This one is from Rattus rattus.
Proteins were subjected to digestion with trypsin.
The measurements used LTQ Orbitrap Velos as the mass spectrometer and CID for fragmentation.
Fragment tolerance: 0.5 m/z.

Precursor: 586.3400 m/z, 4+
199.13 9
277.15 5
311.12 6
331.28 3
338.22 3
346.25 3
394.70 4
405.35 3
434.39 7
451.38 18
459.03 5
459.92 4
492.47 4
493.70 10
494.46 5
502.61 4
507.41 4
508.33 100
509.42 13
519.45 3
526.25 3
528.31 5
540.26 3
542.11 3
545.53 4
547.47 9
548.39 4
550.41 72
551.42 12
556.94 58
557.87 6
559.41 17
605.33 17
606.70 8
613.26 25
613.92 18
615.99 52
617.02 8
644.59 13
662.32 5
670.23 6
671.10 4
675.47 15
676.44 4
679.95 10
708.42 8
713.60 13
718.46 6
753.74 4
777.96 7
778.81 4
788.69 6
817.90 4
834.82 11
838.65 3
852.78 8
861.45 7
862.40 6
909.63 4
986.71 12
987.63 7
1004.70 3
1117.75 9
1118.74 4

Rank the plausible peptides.
(itraq8)-ELQLESLLGAFESLGK(itraq8)
Estimated confidence: near certain, 99%

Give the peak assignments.
y1 at 451.38, y2 at 508.33, y4 at 708.42, y8^2 at 556.94, y9^2 at 613.26, y10^2 at 670.23, y11^2 at 713.60, y12^2 at 777.96, y13^2 at 834.82, b2 at 547.47, b3 at 675.47, b4 at 788.69, b6 at 1004.70, b7 at 1117.75, b7^2 at 559.41, b8^2 at 615.99, b9^2 at 644.59, b10^2 at 679.95, b6-H2O at 986.71, a2 at 519.45, y2 iso1 at 509.42, b2 iso1 at 548.39, b3 iso1 at 676.44, b7 iso1 at 1118.74

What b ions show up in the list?
b2, b3, b4, b6, b7, b8, b9 and b10.